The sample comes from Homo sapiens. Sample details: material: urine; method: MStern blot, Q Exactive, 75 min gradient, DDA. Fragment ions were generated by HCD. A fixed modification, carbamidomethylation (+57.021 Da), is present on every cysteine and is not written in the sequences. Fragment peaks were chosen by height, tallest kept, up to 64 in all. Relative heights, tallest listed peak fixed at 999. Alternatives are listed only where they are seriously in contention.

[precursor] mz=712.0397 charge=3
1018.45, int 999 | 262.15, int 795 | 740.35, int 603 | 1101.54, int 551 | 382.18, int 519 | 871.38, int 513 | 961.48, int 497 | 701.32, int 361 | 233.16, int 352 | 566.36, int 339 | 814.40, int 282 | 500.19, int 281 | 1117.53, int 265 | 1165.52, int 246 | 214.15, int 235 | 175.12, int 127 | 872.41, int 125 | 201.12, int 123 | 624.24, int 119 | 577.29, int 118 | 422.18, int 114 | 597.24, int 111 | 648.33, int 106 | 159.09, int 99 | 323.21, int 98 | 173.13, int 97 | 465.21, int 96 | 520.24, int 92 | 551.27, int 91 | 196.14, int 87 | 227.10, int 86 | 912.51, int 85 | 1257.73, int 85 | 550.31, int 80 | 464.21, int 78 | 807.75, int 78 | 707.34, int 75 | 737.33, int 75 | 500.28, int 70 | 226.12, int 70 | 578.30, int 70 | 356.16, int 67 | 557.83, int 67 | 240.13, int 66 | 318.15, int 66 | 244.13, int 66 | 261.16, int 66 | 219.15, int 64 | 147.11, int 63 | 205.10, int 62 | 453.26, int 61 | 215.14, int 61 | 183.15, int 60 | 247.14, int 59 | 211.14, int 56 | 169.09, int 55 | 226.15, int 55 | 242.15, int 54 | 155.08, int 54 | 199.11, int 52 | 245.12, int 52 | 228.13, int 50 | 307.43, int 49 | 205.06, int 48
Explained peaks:
175.12,y1
214.15,a2
242.15,b2
245.12,y2-NH3
262.15,y2
464.21,y4
500.28,b9-H2O++
550.31,b10-NH3++
577.29,y5
740.35,y6
871.38,y7
1018.45,y8
1117.53,y9
Match: QLKSLGFDKVFMYLSDSR 90%
Mods: none; Molecular formula: C97H152N24O28S; Theoretical neutral mass: 2133.0929 Da; Share of listed intensity explained: 37%; Bonds covered: 9 of 17; Protein: Uromodulin (UMOD, P07911); Species: Homo sapiens; Precursor neutral mass: 2133.097 Da; Order not shown by the fragments: Q1-L2, K3-K9, S15-D16